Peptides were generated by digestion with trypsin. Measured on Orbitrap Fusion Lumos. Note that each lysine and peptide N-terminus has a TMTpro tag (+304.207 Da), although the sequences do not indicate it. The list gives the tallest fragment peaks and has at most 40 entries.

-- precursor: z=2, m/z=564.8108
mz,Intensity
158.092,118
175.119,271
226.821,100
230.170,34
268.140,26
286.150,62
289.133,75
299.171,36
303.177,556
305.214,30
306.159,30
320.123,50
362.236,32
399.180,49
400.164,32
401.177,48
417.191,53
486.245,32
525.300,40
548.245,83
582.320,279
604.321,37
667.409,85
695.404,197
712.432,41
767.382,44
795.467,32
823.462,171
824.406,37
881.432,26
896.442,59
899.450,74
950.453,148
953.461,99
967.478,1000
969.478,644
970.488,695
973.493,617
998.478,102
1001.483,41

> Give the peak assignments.
175.119 (y1 +R), 306.159 (y2 +M), 604.321 (y5 +GLQ), 767.382 (y6 +Y), 362.236 (b1 +G), 525.300 (b2 +Y), 582.320 (b3 +G), 695.404 (b4 +L), 823.462 (b5 +Q), 158.092 (y1-NH3), 289.133 (y2-NH3), 417.191 (y3-NH3), 667.409 (a4), 795.467 (a5), 299.171 (internal GLQ), 305.214 (tag ion)

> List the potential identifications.
GYGLQMR 99%